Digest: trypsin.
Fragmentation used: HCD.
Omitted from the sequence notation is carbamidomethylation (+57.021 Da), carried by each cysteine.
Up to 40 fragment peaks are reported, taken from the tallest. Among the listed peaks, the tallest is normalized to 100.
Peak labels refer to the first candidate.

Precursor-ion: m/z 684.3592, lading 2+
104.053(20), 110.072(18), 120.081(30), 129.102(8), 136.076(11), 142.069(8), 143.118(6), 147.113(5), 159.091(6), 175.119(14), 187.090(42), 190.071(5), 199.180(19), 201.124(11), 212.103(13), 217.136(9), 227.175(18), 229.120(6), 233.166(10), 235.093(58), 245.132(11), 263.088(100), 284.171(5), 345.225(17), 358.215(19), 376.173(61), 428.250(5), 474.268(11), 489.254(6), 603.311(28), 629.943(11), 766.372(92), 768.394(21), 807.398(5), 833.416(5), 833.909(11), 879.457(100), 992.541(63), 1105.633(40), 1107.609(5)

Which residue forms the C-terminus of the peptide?
Arginine [R].

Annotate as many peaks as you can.
* 175.119 = y(1)
* 345.225 = y(3)
* 474.268 = y(4)
* 603.311 = y(5)
* 766.372 = y(6)
* 879.457 = y(7)
* 992.541 = y(8)
* 1105.633 = y(9)
* 263.088 = b(2)
* 376.173 = b(3)
* 489.254 = b(4)
* 235.093 = a(2)
* 199.180 = internal LL-28
* 217.136 = internal ML-28
* 227.175 = internal LL
* 245.132 = internal ML
* 358.215 = internal MLL
* 104.053 = immonium M
* 136.076 = immonium Y

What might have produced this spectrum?
MMLLLYEEGLR
Estimated confidence: 0.99